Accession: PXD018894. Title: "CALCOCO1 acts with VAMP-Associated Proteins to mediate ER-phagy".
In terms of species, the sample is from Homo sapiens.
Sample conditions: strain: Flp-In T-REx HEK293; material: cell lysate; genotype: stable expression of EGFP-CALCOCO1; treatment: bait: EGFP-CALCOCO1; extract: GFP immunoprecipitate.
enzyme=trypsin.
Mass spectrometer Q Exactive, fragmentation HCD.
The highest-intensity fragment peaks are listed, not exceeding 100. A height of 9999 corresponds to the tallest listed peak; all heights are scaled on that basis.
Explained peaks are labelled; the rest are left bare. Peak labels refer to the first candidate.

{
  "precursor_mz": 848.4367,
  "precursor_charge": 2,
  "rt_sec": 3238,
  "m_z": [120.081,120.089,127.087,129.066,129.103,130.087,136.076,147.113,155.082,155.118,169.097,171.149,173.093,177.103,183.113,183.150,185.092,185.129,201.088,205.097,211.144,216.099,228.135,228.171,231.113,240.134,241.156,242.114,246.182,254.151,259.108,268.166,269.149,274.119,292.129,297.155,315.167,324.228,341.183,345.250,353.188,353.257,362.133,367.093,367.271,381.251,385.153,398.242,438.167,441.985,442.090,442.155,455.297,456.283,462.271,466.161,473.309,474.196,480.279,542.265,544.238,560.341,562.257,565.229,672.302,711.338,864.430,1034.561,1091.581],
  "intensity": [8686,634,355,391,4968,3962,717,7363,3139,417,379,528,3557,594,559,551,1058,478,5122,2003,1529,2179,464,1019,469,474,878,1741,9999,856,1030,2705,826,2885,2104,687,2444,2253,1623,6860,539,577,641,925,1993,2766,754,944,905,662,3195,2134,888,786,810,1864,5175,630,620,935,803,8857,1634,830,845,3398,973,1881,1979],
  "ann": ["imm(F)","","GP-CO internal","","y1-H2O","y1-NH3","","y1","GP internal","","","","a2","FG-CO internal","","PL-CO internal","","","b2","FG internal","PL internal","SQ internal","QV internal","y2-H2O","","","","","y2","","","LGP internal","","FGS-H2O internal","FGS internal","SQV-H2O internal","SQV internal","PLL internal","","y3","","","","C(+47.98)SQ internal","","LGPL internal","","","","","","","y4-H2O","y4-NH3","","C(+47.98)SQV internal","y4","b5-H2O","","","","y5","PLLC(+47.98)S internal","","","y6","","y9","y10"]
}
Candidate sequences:
  AEFGSLGPLLC(+47.98)SQVVK, probability 0.90
Modified residues: trioxidation on C11
Elemental formula: C74H122N18O25S
Calculated mass: 1694.8549 Da
Bond coverage: 9 of 15